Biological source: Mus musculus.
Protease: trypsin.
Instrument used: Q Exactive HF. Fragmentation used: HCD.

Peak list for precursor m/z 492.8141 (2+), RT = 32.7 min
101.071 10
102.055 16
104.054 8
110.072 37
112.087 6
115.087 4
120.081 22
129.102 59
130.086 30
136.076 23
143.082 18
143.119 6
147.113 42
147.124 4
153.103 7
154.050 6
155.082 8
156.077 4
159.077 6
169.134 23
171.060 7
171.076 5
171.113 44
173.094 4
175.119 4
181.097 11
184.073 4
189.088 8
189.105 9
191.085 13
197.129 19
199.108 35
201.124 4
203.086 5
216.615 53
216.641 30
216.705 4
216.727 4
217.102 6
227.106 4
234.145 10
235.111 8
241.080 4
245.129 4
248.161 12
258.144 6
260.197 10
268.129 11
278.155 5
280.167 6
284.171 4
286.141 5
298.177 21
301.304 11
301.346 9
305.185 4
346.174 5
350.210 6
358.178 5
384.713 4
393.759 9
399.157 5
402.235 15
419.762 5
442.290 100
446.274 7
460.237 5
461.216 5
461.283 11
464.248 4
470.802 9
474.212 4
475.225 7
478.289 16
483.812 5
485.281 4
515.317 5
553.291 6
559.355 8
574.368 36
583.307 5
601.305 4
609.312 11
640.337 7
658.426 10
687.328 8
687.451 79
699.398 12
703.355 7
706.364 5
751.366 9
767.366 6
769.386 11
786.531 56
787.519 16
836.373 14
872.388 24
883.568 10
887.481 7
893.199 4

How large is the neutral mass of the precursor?
983.614 Da [(m/z − 1.00728) × 2].

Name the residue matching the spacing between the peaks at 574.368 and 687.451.
The spacing comes out at 113.083. That corresponds to leucine or isoleucine (L/I), residue mass 113.084.

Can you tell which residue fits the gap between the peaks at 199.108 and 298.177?
The residue matching the gap of 99.069 is valine (V), residue mass 99.068.

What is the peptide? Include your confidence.
1. TPVLIRASK - high

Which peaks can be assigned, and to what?
147.113: y1
234.145: y2
305.185: y3
461.283: y4
574.368: y5
687.451: y6
393.759: y7++
883.568: y8
442.290: y8++
199.108: b2
298.177: b3
419.762: b8++
129.102: y1-H2O
130.086: y1-NH3
181.097: b2-H2O
280.167: b3-H2O
171.113: a2
483.812: p-H2O++
112.087: imm R-NH3

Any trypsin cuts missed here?
The enzyme failed to cut after R6, giving a count of 1.

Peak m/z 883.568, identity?
m/z 883.568 corresponds to y8, i.e. the last 8 residues (PVLIRASK), charge 1+.

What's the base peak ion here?
m/z 442.290: y8++, the last 8 residues (PVLIRASK), charge 2+.

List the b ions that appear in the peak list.
b2, b3 and b8.